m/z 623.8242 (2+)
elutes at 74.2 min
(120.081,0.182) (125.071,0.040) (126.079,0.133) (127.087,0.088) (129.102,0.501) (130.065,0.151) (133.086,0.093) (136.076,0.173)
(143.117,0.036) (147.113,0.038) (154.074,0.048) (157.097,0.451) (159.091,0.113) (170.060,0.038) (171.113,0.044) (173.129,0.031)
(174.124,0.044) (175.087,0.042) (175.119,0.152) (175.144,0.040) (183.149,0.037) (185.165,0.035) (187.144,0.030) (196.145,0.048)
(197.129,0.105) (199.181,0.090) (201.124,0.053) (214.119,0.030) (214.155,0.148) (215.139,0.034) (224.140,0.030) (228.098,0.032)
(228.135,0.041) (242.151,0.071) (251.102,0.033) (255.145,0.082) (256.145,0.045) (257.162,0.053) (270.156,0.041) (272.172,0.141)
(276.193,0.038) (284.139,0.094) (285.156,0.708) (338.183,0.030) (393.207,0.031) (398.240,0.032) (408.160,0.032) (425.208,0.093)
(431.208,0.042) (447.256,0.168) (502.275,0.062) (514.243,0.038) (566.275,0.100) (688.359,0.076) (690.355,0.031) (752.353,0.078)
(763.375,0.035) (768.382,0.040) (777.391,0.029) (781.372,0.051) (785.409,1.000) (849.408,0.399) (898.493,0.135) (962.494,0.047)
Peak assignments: {"175.119": "y1", "272.172": "y2", "566.275": "y4", "752.353": "y5", "849.408": "y6", "425.208": "y6++", "962.494": "y7", "157.097": "b2", "285.156": "b3", "398.240": "b4", "255.145": "y2-NH3", "502.275": "y4-CH4SO", "688.359": "y5-CH4SO", "785.409": "y6-CH4SO", "393.207": "y6-CH4SO++", "898.493": "y7-CH4SO", "129.102": "a2", "257.162": "a3", "214.155": "internal QL-CO", "228.135": "internal VQ", "242.151": "internal QL", "256.145": "internal PW-CO", "284.139": "internal PW", "431.208": "internal PWF", "120.081": "Imm-F", "159.091": "Imm-W"}
Suggested sequence: GVQLPWFM[+15.9949]PR - confident
PTMs: oxidation on M8
Calculated mass: 1245.6328 Da
Bonds covered: 7 of 9
Protein match: Uncharacterized protein (PTSG_10071, F2UPE6)
Protein positions: 444-453
Protein's organism: Salpingoeca rosetta
Measured neutral mass: 1245.634 Da
Residues whose order the peaks leave open: G1-V2, F7-M8

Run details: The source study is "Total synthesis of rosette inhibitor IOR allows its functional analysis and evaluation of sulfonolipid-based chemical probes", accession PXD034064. Digestion: trypsin.